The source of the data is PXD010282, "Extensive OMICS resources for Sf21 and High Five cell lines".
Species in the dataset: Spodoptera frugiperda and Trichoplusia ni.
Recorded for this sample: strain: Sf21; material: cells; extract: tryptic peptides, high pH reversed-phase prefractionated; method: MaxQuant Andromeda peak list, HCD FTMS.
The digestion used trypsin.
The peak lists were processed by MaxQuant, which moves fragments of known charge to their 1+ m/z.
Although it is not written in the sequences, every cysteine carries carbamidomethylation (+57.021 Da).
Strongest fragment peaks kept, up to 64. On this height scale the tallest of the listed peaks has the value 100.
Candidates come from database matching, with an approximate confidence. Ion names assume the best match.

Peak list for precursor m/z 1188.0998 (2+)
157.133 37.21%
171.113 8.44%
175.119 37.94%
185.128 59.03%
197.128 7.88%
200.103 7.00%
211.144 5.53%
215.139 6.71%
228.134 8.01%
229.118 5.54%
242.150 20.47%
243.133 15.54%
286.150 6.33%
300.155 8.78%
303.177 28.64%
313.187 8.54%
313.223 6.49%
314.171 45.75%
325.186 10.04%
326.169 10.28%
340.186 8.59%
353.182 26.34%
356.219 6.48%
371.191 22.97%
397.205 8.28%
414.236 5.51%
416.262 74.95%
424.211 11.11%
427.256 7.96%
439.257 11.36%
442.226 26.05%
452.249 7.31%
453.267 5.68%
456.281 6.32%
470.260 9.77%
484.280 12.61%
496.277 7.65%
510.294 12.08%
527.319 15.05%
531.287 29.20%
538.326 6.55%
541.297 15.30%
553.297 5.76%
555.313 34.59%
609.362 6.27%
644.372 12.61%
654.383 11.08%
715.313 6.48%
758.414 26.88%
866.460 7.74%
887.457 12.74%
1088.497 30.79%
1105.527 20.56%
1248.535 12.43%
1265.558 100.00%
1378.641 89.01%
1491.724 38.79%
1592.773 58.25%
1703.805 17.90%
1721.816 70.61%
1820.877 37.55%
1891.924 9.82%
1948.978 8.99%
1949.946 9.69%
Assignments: 1265.558 -> y9 | 1378.641 -> y10 | 416.262 -> y3 | 1721.816 -> y13 | 185.128 -> b2 | 1592.773 -> y12 | 314.171 -> b3 | 1491.724 -> y11 | 175.119 -> y1 | 1820.877 -> y14 | 157.133 -> a2 | 555.313 -> b6 | 1088.497 -> y8-NH3 | 531.287 -> y4 | 303.177 -> y2 | 758.414 -> y6 | 371.191 -> int(ELGA) | 1105.527 -> y8 | 242.150 -> int(IQ) | 1703.805 -> y13-H2O | 243.133 -> int(LE) | 527.319 -> a6 | 887.457 -> y7 | 484.280 -> b5 | 644.372 -> y5 | 1248.535 -> y9-NH3 | 654.383 -> b7 | 1891.924 -> y15 | 470.260 -> int(LDIQ) | 300.155 -> int(ELG) | 171.113 -> int(LG) | 228.134 -> int(NL) | 427.256 -> b4 | 197.128 -> int(TL-H2O) | 866.460 -> b9-H2O | 215.139 -> int(TL) | 356.219 -> int(LEL) | 286.150 -> y2-NH3 | 456.281 -> a5 | 229.118 -> int(VE)
Match: ALELGAVETLICW(diox)ENLDIQR [probable, 90%]
Mods: dioxidation on W13; Molecular formula: C103H167N27O35S; Theoretical neutral mass: 2374.1839 Da; Matched intensity: 82%; Cleavages seen: 18 of 19